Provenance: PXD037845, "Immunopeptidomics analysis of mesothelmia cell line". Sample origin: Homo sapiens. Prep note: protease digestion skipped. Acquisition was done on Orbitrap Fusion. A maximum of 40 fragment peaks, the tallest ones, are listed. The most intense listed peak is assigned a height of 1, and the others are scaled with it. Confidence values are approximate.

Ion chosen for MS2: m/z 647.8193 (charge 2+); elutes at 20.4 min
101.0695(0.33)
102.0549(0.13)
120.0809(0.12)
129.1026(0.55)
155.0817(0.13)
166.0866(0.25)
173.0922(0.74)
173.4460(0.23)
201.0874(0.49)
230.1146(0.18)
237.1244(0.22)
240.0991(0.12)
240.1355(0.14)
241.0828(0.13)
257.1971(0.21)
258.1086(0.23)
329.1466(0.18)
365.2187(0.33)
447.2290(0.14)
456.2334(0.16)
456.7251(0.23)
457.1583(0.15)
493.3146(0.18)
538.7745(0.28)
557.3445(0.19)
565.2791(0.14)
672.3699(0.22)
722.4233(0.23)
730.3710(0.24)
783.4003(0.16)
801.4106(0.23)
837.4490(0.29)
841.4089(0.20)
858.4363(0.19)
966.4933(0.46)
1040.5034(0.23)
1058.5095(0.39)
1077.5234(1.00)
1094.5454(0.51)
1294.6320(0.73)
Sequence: AEQEDTQKKAF [near certain]
Formula: C55H87N15O21; Mass error: +3.1 ppm; Explained intensity: 68%
Annotated peaks:
101.0695(0.33) none
102.0549(0.13) imm(E)
120.0809(0.12) imm(F)
129.1026(0.55) none
155.0817(0.13) none
166.0866(0.25) y1
173.0922(0.74) a2
173.4460(0.23) none
201.0874(0.49) b2
230.1146(0.18) int(TQ)
237.1244(0.22) y2
240.0991(0.12) int(EQ-H2O)
240.1355(0.14) none
241.0828(0.13) none
257.1971(0.21) int(KK)
258.1086(0.23) int(EQ)
329.1466(0.18) b3
365.2187(0.33) y3
447.2290(0.14) none
456.2334(0.16) none
456.7251(0.23) none
457.1583(0.15) none
493.3146(0.18) y4
538.7745(0.28) y9-H2O 2+
557.3445(0.19) none
565.2791(0.14) b10 2+
672.3699(0.22) none
722.4233(0.23) y6
730.3710(0.24) none
783.4003(0.16) none
801.4106(0.23) none
837.4490(0.29) y7
841.4089(0.20) none
858.4363(0.19) none
966.4933(0.46) y8
1040.5034(0.23) b9-H2O
1058.5095(0.39) b9
1077.5234(1.00) y9-NH3
1094.5454(0.51) y9
1294.6320(0.73) precursor